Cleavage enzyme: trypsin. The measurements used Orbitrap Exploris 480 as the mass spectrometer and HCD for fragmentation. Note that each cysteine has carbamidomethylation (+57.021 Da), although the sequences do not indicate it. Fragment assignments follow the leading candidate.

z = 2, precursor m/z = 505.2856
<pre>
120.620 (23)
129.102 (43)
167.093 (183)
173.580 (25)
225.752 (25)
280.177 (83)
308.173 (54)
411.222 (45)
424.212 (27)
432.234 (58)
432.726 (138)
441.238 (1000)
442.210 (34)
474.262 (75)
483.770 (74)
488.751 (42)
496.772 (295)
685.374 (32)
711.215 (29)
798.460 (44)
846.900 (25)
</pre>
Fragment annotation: no assignments
Best candidate: not identified
Measured neutral mass: 1008.557 Da